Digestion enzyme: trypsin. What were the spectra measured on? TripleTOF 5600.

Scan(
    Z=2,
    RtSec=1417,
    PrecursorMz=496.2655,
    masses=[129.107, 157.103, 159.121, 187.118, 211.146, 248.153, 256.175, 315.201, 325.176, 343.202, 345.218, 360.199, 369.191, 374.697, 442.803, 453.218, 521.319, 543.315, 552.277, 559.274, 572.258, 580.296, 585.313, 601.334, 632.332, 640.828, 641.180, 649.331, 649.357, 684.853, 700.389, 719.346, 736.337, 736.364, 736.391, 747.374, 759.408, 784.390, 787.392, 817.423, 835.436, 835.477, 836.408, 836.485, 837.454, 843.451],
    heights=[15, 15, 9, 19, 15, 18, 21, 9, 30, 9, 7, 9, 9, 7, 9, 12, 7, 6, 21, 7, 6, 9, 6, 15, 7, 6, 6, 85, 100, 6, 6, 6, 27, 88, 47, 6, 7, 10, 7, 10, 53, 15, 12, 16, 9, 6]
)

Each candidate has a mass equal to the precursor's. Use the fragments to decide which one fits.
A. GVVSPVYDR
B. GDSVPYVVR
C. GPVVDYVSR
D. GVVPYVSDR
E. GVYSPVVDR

A, sequence GVVSPVYDR. How many b and y ions match? 10 for A, 1 for B, 2 for C, 5 for D and 4 for E.

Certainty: 0.99
Identified fragments: 129.11: a2 | 157.10: b2 | 256.18: b3 | 325.18: y5^2+ | 343.20: b4 | 360.20: int. PVY | 453.22: y3 | 521.32: b6-H2O | 552.28: y4 | 632.33: y5-NH3 | 649.33: y5 | 719.35: y6-NH3 | 736.36: y6 | 817.42: b8 | 835.44: y7